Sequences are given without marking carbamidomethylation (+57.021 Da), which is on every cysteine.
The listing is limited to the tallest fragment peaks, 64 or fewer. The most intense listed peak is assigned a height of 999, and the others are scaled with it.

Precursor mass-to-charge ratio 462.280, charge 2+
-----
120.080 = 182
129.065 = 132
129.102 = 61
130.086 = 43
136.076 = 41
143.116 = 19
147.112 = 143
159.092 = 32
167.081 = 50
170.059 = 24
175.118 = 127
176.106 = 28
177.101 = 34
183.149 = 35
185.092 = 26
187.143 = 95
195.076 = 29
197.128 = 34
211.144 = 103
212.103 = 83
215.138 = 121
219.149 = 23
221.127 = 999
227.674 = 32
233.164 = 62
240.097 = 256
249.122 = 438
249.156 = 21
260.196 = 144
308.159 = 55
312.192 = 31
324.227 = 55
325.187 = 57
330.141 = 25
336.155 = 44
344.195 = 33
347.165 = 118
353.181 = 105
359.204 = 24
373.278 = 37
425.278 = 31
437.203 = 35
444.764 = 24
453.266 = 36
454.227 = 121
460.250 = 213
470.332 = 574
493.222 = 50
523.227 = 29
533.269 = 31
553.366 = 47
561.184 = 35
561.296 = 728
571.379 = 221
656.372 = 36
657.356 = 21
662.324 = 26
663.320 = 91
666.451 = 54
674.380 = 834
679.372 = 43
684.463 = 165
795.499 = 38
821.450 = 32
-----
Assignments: 129.102 y1-H2O | 130.086 y1-NH3 | 147.112 y1 | 212.103 a2 | 240.097 b2 | 260.196 y2 | 312.192 int LTP | 324.227 int PLI | 325.187 a3 | 336.155 b3-NH3 | 353.181 b3 | 373.278 y3 | 437.203 b4-NH3 | 454.227 b4 | 470.332 y4 | 533.269 b5-H2O | 553.366 y5-H2O | 571.379 y5 | 666.451 y6-H2O | 684.463 y6 | 795.499 y7-NH3
Suggested sequence: [-18.0106]-EQLTPLIK - favoured, 75%
Measured neutral mass: 922.545 Da

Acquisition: The sample was obtained from Homo sapiens. Experimental condition: material: colon biopsy tissue; clinical group: severe ulcerative colitis; treatment: none (no infliximab history). Enzymatic digestion was performed using trypsin. The spectra come from Orbitrap Exploris 480, and fragmentation was by HCD.